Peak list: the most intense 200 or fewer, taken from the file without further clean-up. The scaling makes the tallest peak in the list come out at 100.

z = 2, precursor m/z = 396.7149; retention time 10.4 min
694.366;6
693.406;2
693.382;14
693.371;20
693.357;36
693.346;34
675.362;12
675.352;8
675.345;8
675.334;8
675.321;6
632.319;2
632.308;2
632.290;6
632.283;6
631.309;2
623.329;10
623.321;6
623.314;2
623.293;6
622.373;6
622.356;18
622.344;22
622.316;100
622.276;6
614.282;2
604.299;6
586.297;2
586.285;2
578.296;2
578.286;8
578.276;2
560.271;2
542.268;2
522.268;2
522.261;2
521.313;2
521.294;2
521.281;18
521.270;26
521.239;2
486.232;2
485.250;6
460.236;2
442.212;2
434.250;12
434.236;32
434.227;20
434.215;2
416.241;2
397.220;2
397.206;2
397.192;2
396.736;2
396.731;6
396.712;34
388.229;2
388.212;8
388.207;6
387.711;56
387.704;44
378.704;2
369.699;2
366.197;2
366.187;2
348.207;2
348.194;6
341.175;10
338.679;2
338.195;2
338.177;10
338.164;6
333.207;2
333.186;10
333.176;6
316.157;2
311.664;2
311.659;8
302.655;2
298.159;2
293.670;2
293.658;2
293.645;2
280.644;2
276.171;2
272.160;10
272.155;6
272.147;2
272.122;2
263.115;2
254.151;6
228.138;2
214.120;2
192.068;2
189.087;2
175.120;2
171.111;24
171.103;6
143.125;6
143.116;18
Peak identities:
y1 175.120
y2 276.171
y3 333.186
y4 434.236
y5 521.270
y6 622.316
y6(2+) 311.659
y7 693.357
b2 171.111
b3 272.160
b5 460.236
y3-NH3 316.157
y6-H2O 604.299
y6-H2O(2+) 302.655
y7-H2O 675.345
y7-H2O(2+) 338.177
b3-H2O 254.151
b4-H2O 341.175
a2 143.116
prec-H2O(2+) 387.711
prec(2+) 396.712
int. TS 189.087
y7-H2O(2+) 13C 338.679
prec-H2O(2+) 13C 388.212
Interpretation: VATSTGTR
Posterior probability: 0.99
Other contenders: nothing close
Modifications: none; Precursor error: +1.9 ppm; Share of listed intensity explained: 49%; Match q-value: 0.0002; Protein: Chlorophyll a-b binding protein CP29 (Lhcb4, Q93WD2); Protein positions: 31-38; Organism: Chlamydomonas reinhardtii; Residues whose order the peaks leave open: none

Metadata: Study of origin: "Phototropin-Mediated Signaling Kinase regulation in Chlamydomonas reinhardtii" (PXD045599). Sampled organism(s): Chlamydomonas reinhardtii. Proteolysis: trypsin. Instrument of acquisition: TripleTOF 5600.